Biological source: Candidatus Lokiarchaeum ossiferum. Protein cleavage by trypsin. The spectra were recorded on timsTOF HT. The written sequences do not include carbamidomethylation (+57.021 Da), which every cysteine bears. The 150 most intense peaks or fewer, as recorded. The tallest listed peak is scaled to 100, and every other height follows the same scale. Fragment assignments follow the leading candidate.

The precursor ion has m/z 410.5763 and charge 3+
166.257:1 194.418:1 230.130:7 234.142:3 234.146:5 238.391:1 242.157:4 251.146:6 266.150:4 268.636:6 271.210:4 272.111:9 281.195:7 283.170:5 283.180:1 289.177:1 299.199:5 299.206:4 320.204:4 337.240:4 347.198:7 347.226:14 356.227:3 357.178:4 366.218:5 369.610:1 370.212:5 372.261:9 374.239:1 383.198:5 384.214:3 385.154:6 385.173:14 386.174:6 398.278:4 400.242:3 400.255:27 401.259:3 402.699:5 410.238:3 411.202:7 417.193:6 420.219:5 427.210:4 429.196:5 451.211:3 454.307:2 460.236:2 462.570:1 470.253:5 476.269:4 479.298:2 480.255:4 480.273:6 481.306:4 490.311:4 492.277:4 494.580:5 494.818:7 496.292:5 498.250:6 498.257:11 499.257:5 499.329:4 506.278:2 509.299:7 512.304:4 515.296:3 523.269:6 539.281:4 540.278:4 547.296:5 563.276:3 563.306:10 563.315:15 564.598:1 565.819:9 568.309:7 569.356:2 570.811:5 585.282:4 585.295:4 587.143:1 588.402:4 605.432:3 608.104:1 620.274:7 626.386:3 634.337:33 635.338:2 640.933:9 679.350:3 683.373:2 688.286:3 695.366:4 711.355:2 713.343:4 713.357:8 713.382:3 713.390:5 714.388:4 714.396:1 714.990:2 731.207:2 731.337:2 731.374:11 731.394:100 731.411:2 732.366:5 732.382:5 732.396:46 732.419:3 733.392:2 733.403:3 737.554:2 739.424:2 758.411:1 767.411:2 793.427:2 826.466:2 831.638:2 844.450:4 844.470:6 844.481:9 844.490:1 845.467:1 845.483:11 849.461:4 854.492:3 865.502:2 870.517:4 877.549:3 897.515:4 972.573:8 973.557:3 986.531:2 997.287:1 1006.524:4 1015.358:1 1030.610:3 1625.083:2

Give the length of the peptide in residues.
Peptide length = 12 residues.

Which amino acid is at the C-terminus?
K = lysine.

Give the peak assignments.
| m/z | ion |
|---|---|
| 234.146 | y_2 |
| 347.226 | y_3 |
| 476.269 | y_4 |
| 563.306 | y_5 |
| 634.337 | y_6 |
| 731.394 | y_7 |
| 844.481 | y_8 |
| 972.573 | y_9 |
| 515.296 | y_10++ |
| 565.819 | y_11++ |
| 499.329 | b_5 |
| 230.130 | y_4-NH3++ |
| 713.382 | y_7-H2O |
| 826.466 | y_8-H2O |
| 481.306 | b_5-H2O |
| 299.206 | internal GKL |
| 385.173 | internal PASE |
| 400.255 | internal TGKL |
| 498.257 | internal PASEL |
| 386.174 | internal PASE isotope |
| 401.259 | internal TGKL isotope |
| 499.257 | internal PASEL isotope |
| 635.338 | y_6 isotope |

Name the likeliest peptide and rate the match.
VTGKLPASELSK
Certainty: 99%
Alternatives: none in contention

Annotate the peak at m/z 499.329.
The peak at m/z 499.329 is b_5: the first 5 residues (VTGKL), charge 1+.

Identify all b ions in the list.
b5.